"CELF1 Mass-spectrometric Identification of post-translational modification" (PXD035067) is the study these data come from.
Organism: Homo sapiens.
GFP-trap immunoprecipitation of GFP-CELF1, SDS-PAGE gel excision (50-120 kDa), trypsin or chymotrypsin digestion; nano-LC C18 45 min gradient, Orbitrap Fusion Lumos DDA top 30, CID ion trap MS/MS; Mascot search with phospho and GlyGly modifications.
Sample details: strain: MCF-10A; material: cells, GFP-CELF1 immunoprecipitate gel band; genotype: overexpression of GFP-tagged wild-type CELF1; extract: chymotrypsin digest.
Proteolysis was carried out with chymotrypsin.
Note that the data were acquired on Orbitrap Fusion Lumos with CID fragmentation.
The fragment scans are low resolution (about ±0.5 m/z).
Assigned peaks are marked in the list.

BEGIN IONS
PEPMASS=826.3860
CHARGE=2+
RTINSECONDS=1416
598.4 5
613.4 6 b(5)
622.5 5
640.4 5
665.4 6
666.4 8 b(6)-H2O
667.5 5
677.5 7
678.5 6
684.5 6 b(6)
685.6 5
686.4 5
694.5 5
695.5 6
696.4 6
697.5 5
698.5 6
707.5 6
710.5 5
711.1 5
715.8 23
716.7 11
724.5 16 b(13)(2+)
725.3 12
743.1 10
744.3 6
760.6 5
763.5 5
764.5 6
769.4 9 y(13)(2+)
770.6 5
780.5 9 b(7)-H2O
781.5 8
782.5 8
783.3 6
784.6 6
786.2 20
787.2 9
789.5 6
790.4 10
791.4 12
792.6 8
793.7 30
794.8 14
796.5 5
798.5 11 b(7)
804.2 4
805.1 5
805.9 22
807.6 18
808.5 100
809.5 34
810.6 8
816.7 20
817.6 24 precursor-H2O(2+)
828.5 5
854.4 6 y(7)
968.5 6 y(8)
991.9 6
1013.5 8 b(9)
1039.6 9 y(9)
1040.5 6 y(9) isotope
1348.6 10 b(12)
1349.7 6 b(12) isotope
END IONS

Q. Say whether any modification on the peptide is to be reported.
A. Modifications to report: none.

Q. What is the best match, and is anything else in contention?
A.
#1 NEKQIANSQDGYVW, 99%

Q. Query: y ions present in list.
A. y7, y8, y9 and y13.

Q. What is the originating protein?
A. RNA-binding protein RO60 (RO60, P10155), residues 12 to 25.